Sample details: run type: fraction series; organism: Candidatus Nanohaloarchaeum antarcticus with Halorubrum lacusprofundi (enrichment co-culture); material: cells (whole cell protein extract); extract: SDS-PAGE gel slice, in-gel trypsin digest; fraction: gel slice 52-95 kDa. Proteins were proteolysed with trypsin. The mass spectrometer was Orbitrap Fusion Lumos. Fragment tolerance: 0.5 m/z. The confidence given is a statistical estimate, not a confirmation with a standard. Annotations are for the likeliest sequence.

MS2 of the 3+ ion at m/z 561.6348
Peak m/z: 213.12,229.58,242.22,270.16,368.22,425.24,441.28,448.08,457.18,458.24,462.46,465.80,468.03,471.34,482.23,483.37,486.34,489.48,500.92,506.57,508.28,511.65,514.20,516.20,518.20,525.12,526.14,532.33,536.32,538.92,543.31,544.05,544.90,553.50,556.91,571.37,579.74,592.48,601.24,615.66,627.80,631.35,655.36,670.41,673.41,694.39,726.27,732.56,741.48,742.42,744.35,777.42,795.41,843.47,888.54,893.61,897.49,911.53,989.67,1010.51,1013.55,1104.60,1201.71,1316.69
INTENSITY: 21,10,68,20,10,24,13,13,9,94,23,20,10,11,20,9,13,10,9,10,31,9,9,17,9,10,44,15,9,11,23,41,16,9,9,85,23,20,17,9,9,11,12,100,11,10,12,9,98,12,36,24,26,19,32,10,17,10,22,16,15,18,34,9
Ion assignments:
  242.22 a_2+
  270.16 b_2+
  441.28 y_3-NH3+
  458.24 y_3+
  482.23 b_4+
  483.37 b_4+ isotope
  486.34 y_8-H2O++
  544.05 y_9-H2O++
  556.91 b_10++
  571.37 y_4+
  592.48 y_10-H2O++
  601.24 y_10++
  670.41 y_5+
  694.39 b_6+
  741.48 y_6+
  742.42 y_6+ isotope
  777.42 b_7-H2O+
  795.41 b_7+
  888.54 y_7+
  989.67 y_8+
  1013.55 b_9+
  1104.60 y_9+
  1201.71 y_10+
  1316.69 y_11+
Possible sequences: {"(cam)-LVPDPDTFAVLPWR": "tentative", "LVPD(cam)PDTFAVLPWR": "doubtful"}
Observed mass: 1681.883 Da